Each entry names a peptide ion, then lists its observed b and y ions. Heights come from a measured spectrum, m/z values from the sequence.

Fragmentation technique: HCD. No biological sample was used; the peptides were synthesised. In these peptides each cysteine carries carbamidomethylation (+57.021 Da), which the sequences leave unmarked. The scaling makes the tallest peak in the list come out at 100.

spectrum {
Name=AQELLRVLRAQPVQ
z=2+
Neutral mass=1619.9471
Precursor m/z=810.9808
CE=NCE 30
Ion m/z & I(rel) & ion \\
147.076 & 2 & y1 \\
200.103 & 1 & b2 \\
246.145 & 1 & y2 \\
329.146 & 1 & b3 \\
343.198 & 2 & y3 \\
442.230 & 1 & b4 \\
471.256 & 1 & y4 \\
533.828 & 1 & y9++ \\
540.338 & 1 & b9++ \\
542.293 & 1 & y5 \\
555.314 & 1 & b5 \\
575.856 & 1 & b10++ \\
590.370 & 1 & y10++ \\
639.886 & 1 & b11++ \\
646.912 & 2 & y11++ \\
688.412 & 1 & b12++ \\
698.394 & 1 & y6 \\
711.415 & 1 & b6 \\
711.433 & 1 & y12++ \\
737.946 & 2 & b13++ \\
775.462 & 1 & y13++ \\
811.478 & 100 & y7 \\
910.547 & 1 & y8 \\
923.567 & 1 & b8 \\
1079.668 & 1 & b9 \\
1150.705 & 1 & b10 \\
}

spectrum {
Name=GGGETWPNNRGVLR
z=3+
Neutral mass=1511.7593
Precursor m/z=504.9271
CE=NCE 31
Ion m/z & I(rel) & ion \\
115.050 & 5 & b2 \\
172.072 & 5 & b3 \\
175.119 & 6 & y1 \\
288.203 & 1 & y2 \\
301.114 & 3 & b4 \\
357.722 & 1 & y6++ \\
387.271 & 1 & y3 \\
402.162 & 3 & b5 \\
414.744 & 3 & y7++ \\
444.293 & 1 & y4 \\
463.270 & 100 & y8++ \\
556.310 & 49 & y9++ \\
588.241 & 1 & b6 \\
606.833 & 77 & y10++ \\
671.355 & 10 & y11++ \\
699.865 & 15 & y12++ \\
728.376 & 1 & y13++ \\
925.533 & 1 & y8 \\
}

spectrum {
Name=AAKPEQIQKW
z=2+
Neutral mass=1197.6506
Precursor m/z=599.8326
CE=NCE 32
Ion m/z & I(rel) & ion \\
143.081 & 9 & b2 \\
205.097 & 15 & y1 \\
271.176 & 8 & b3 \\
313.169 & 3 & b6++ \\
333.192 & 51 & y2 \\
368.229 & 4 & b4 \\
369.711 & 2 & b7++ \\
433.740 & 1 & b8++ \\
461.251 & 15 & y3 \\
464.748 & 16 & y7++ \\
497.272 & 6 & b5 \\
497.788 & 2 & b9++ \\
528.795 & 35 & y8++ \\
564.314 & 5 & y9++ \\
574.335 & 9 & y4 \\
625.330 & 19 & b6 \\
702.393 & 8 & y5 \\
738.414 & 24 & b7 \\
831.436 & 7 & y6 \\
866.473 & 24 & b8 \\
928.489 & 100 & y7 \\
994.568 & 7 & b9 \\
1056.584 & 6 & y8 \\
1127.621 & 1 & y9 \\
}

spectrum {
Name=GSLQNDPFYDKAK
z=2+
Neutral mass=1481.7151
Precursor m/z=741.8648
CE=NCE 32
Ion m/z & I(rel) & ion \\
145.061 & 3 & b2 \\
147.113 & 9 & y1 \\
218.150 & 14 & y2 \\
258.145 & 11 & b3 \\
346.245 & 19 & y3 \\
386.203 & 5 & b4 \\
386.205 & 5 & y6++ \\
434.732 & 10 & y7++ \\
461.272 & 18 & y4 \\
492.245 & 1 & y8++ \\
500.246 & 2 & b5 \\
549.267 & 1 & y9++ \\
613.296 & 4 & y10++ \\
615.273 & 7 & b6 \\
624.335 & 16 & y5 \\
633.293 & 1 & b11++ \\
669.838 & 6 & y11++ \\
713.354 & 2 & y12++ \\
771.404 & 7 & y6 \\
859.394 & 2 & b8 \\
868.456 & 100 & y7 \\
983.483 & 16 & y8 \\
1022.458 & 1 & b9 \\
1097.526 & 31 & y9 \\
1137.485 & 1 & b10 \\
1225.585 & 6 & y10 \\
1265.580 & 1 & b11 \\
1336.617 & 1 & b12 \\
1338.669 & 1 & y11 \\
}

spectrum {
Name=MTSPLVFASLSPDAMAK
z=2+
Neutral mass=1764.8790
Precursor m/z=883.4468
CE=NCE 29
Ion m/z & I(rel) & ion \\
147.113 & 8 & y1 \\
218.150 & 6 & y2 \\
233.095 & 5 & b2 \\
320.127 & 3 & b3 \\
349.190 & 4 & y3 \\
417.180 & 4 & b4 \\
420.228 & 10 & y4 \\
530.264 & 14 & b5 \\
629.333 & 14 & b6 \\
632.307 & 35 & y6 \\
719.339 & 38 & y7 \\
723.887 & 25 & y14++ \\
767.403 & 5 & y15++ \\
776.401 & 6 & b7 \\
832.423 & 17 & y8 \\
847.438 & 6 & b8 \\
919.455 & 46 & y9 \\
990.492 & 49 & y10 \\
1137.561 & 100 & y11 \\
1236.629 & 29 & y12 \\
1349.713 & 6 & y13 \\
1446.766 & 11 & y14 \\
1533.798 & 4 & y15 \\
}

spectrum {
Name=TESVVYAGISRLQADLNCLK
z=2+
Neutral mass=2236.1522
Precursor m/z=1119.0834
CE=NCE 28
Ion m/z & I(rel) & ion \\
147.113 & 16 & y1 \\
231.098 & 14 & b2 \\
260.197 & 22 & y2 \\
318.130 & 22 & b3 \\
417.198 & 27 & b4 \\
420.228 & 37 & y3 \\
516.266 & 18 & b5 \\
534.270 & 27 & y4 \\
647.354 & 100 & y5 \\
744.404 & 6 & y13++ \\
750.367 & 5 & b7 \\
762.381 & 28 & y6 \\
779.922 & 7 & y14++ \\
833.419 & 28 & y7 \\
861.454 & 25 & y15++ \\
910.988 & 13 & y16++ \\
961.477 & 13 & y8 \\
989.489 & 25 & b18++ \\
1004.038 & 41 & y18++ \\
1046.031 & 5 & b19++ \\
1074.561 & 31 & y9 \\
1163.605 & 13 & b11 \\
1276.690 & 13 & b12 \\
1317.694 & 18 & y11 \\
1404.748 & 21 & b13 \\
1475.785 & 5 & b14 \\
1487.800 & 22 & y13 \\
1558.837 & 8 & y14 \\
1590.812 & 36 & b15 \\
1703.896 & 5 & b16 \\
}

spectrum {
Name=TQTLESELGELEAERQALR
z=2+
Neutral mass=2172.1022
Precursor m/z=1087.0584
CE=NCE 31
Ion m/z & I(rel) & ion \\
175.119 & 100 & y1 \\
230.114 & 56 & b2 \\
288.203 & 11 & y2 \\
331.161 & 39 & b3 \\
359.240 & 13 & y3 \\
444.245 & 14 & b4 \\
487.299 & 30 & y4 \\
543.307 & 15 & y9++ \\
573.288 & 16 & b5 \\
607.828 & 3 & y10++ \\
636.339 & 8 & y11++ \\
643.400 & 49 & y5 \\
660.320 & 3 & b6 \\
692.881 & 66 & y12++ \\
757.402 & 4 & y13++ \\
789.362 & 13 & b7 \\
800.918 & 92 & y14++ \\
843.480 & 54 & y7 \\
865.439 & 4 & y15++ \\
902.447 & 9 & b8 \\
921.981 & 8 & y16++ \\
943.461 & 4 & b17++ \\
959.468 & 5 & b9 \\
972.505 & 24 & y17++ \\
972.522 & 24 & y8 \\
1085.606 & 26 & y9 \\
1271.670 & 9 & y11 \\
1384.754 & 3 & y12 \\
}

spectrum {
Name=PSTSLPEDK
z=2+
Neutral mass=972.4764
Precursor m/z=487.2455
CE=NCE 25
Ion m/z & I(rel) & ion \\
147.113 & 12 & y1 \\
185.092 & 43 & b2 \\
262.140 & 30 & y2 \\
286.140 & 6 & b3 \\
344.679 & 1 & y6++ \\
373.172 & 7 & b4 \\
391.182 & 2 & y3 \\
395.203 & 1 & y7++ \\
486.256 & 13 & b5 \\
488.235 & 69 & y4 \\
583.309 & 1 & b6 \\
601.319 & 15 & y5 \\
688.351 & 33 & y6 \\
712.351 & 8 & b7 \\
789.399 & 86 & y7 \\
827.378 & 5 & b8 \\
876.431 & 100 & y8 \\
}

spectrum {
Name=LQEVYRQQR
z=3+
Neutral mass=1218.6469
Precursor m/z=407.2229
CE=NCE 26
Ion m/z & I(rel) & ion \\
175.119 & 2 & y1 \\
242.150 & 7 & b2 \\
294.172 & 1 & y4++ \\
303.178 & 1 & y2 \\
371.193 & 1 & b3 \\
375.704 & 3 & y5++ \\
395.216 & 1 & b6++ \\
425.238 & 10 & y6++ \\
431.236 & 1 & y3 \\
470.261 & 1 & b4 \\
489.759 & 100 & y7++ \\
553.789 & 84 & y8++ \\
750.401 & 1 & y5 \\
}

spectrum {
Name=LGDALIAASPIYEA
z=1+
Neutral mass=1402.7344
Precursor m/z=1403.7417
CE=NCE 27
Ion m/z & I(rel) & ion \\
286.140 & 5 & b3 \\
357.177 & 33 & b4 \\
382.161 & 20 & y3 \\
470.261 & 55 & b5 \\
583.345 & 33 & b6 \\
592.298 & 100 & y5 \\
654.382 & 39 & b7 \\
679.330 & 38 & y6 \\
725.419 & 32 & b8 \\
750.367 & 8 & y7 \\
812.451 & 40 & b9 \\
821.404 & 10 & y8 \\
909.504 & 14 & b10 \\
934.488 & 9 & y9 \\
1022.588 & 13 & b11 \\
1185.651 & 6 & b12 \\
1314.694 & 7 & b13 \\
}

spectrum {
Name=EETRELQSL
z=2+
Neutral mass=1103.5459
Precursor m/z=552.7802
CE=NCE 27
Ion m/z & I(rel) & ion \\
132.102 & 33 & y1 \\
219.134 & 100 & y2 \\
259.092 & 8 & b2 \\
347.193 & 7 & y3 \\
443.717 & 11 & b7++ \\
487.233 & 14 & b8++ \\
516.241 & 2 & b4 \\
645.284 & 6 & b5 \\
745.420 & 4 & y6 \\
758.368 & 40 & b6 \\
846.468 & 22 & y7 \\
886.427 & 96 & b7 \\
973.458 & 21 & b8 \\
975.511 & 3 & y8 \\
}

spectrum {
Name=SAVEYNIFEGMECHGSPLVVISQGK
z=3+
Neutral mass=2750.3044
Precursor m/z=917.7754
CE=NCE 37
Ion m/z & I(rel) & ion \\
147.113 & 16 & y1 \\
159.076 & 71 & b2 \\
204.134 & 57 & y2 \\
258.145 & 51 & b3 \\
332.193 & 24 & y3 \\
387.187 & 28 & b4 \\
419.225 & 100 & y4 \\
514.311 & 4 & y10++ \\
532.309 & 48 & y5 \\
550.251 & 7 & b5 \\
611.351 & 4 & y12++ \\
631.377 & 36 & y6 \\
664.294 & 4 & b6 \\
691.366 & 6 & y13++ \\
730.446 & 12 & y7 \\
777.378 & 4 & b7 \\
849.919 & 9 & y16++ \\
914.440 & 6 & y17++ \\
940.583 & 21 & y9 \\
987.974 & 14 & y18++ \\
1027.615 & 7 & y10 \\
1084.636 & 15 & y11 \\
1101.538 & 3 & y20++ \\
1221.695 & 8 & y12 \\
1381.726 & 5 & y13 \\
1510.768 & 3 & y14 \\
1698.830 & 4 & y16 \\
}

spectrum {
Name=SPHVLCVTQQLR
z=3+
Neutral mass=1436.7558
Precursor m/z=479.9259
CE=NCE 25
Ion m/z & I(rel) & ion \\
175.119 & 11 & y1 \\
185.092 & 3 & b2 \\
208.634 & 1 & y3++ \\
267.655 & 2 & b5++ \\
272.664 & 3 & y4++ \\
288.203 & 13 & y2 \\
322.151 & 4 & b3 \\
323.188 & 17 & y5++ \\
347.671 & 33 & b6++ \\
372.722 & 2 & y6++ \\
397.205 & 7 & b7++ \\
416.262 & 37 & y3 \\
421.219 & 8 & b4 \\
447.729 & 18 & b8++ \\
452.737 & 2 & y7++ \\
509.279 & 1 & y8++ \\
511.758 & 1 & b9++ \\
534.303 & 17 & b5 \\
544.320 & 91 & y4 \\
575.787 & 1 & b10++ \\
627.343 & 4 & y10++ \\
632.329 & 1 & b11++ \\
645.368 & 100 & y5 \\
694.334 & 54 & b6 \\
744.436 & 15 & y6 \\
793.403 & 22 & b7 \\
894.450 & 3 & b8 \\
904.467 & 1 & y7 \\
1022.509 & 1 & b9 \\
}

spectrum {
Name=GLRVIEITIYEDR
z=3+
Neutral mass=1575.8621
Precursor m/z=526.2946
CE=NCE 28
Ion m/z & I(rel) & ion \\
171.113 & 10 & b2 \\
175.119 & 11 & y1 \\
270.187 & 1 & b5++ \\
290.146 & 11 & y2 \\
291.630 & 6 & y4++ \\
327.214 & 1 & b3 \\
334.708 & 4 & b6++ \\
348.172 & 6 & y5++ \\
391.250 & 1 & b7++ \\
398.695 & 2 & y6++ \\
419.188 & 18 & y3 \\
441.774 & 12 & b8++ \\
539.366 & 6 & b5 \\
582.252 & 100 & y4 \\
668.409 & 54 & b6 \\
695.336 & 43 & y5 \\
781.493 & 27 & b7 \\
796.384 & 35 & y6 \\
882.541 & 30 & b8 \\
909.468 & 2 & y7 \\
995.625 & 10 & b9 \\
}